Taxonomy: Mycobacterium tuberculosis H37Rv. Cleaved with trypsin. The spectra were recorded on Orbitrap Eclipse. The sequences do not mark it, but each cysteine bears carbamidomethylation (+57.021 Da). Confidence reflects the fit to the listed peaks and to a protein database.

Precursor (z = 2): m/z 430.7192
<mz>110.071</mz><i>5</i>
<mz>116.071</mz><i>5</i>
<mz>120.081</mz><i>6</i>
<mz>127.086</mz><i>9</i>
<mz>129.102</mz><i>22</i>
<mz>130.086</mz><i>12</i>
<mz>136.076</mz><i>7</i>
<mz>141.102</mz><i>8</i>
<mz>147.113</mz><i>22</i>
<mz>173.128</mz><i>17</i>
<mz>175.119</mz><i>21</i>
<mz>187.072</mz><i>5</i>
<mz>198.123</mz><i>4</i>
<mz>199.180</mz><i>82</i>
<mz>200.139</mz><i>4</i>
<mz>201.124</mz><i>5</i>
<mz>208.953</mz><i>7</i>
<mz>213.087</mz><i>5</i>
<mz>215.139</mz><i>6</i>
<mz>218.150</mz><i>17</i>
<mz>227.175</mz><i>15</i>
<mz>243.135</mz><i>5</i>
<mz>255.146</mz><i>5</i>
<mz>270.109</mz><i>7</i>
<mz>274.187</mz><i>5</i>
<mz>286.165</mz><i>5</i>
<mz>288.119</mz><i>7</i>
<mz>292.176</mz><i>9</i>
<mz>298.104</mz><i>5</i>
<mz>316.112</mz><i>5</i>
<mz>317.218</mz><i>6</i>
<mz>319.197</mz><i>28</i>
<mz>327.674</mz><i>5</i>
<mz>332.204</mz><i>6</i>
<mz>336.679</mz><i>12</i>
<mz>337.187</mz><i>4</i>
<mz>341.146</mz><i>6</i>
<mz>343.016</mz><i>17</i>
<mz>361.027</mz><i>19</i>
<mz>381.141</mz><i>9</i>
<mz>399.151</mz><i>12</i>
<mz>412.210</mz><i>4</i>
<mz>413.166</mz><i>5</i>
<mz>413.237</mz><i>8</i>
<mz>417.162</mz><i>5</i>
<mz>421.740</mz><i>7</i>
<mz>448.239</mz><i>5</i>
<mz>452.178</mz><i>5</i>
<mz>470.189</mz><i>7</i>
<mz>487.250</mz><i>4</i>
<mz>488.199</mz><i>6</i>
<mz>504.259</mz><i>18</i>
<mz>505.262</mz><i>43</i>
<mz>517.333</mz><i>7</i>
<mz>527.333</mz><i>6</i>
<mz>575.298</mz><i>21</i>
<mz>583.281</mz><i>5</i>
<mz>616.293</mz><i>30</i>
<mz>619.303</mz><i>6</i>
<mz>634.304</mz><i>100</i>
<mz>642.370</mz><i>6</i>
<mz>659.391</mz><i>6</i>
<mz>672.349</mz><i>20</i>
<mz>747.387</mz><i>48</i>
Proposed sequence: STPATMPR, high
PTMs: none
Monoisotopic mass: 859.4222 Da
Mass error: +1.9 ppm
Matched intensity: 12%
Cleavages seen: 4 of 7
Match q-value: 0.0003
Protein: Bifunctional (p)ppGpp synthase/hydrolase RelA (relA, P9WHG9)
Neutral mass: 859.424 Da
Residues whose order the peaks leave open: S1-T2, T5-P7
What each peak is: 175.119 -> y1; 255.146 -> y2-NH3; 327.674 -> y6-H2O^2; 336.679 -> y6^2; 504.259 -> y4; 575.298 -> y5; 672.349 -> y6
Likely interfering peptide: LLEGETAK/2 at m/z 430.74, with 147.113 -> y1; 218.150 -> y2; 227.175 -> b2; 319.197 -> y3; 413.237 -> b4; 448.239 -> y4; 505.262 -> y5; 634.304 -> y6; 747.387 -> y7